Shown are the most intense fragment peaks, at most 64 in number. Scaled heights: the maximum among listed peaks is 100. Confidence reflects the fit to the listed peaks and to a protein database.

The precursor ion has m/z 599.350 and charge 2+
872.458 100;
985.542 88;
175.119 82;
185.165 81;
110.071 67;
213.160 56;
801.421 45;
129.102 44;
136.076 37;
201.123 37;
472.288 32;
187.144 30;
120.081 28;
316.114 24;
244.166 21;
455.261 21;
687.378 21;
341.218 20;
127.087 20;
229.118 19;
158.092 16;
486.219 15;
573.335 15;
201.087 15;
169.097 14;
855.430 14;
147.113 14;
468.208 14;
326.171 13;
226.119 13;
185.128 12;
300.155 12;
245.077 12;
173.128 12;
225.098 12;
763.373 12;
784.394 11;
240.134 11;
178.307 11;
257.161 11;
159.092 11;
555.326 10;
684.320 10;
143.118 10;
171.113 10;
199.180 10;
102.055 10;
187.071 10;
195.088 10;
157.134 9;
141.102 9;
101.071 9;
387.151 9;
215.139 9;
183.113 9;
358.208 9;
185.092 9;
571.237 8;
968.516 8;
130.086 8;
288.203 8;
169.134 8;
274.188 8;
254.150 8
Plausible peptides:
* VIIANNTPSLR | firm, 99%
Modifications: none
Elemental formula: C52H92N16O16
Monoisotopic mass: 1196.6877 Da
Matched intensity: 52%
Backbone bonds with an ion: 8 of 10
Protein match: Large ribosomal subunit protein eL30 (O3P69_004423, A0AAW0UBX9)
Residues: 70-80
Protein's organism: Scylla paramamosain
Neutral mass: 1196.685 Da
What each peak is:
internal-IA-CO: 157.134
y1-NH3+: 158.092
internal-SL-CO: 173.128
y1+: 175.119
internal-SL-H2O: 183.113
internal-PS: 185.092
internal-IA: 185.128
a2+: 185.165
internal-SL: 201.123
b2+: 213.160
y2+: 288.203
y3-NH3+: 358.208
y4-NH3+: 455.261
y4+: 472.288
y5-H2O+: 555.326
y5+: 573.335
y6+: 687.378
y7-NH3+: 784.394
y7+: 801.421
y8-NH3+: 855.430
y8+: 872.458
y9-NH3+: 968.516
y9+: 985.542

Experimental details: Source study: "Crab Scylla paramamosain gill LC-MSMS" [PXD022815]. The sample derives from Scylla paramamosain. Digestion of the proteins employed trypsin. Instrument and fragmentation method: Orbitrap Fusion Lumos, HCD.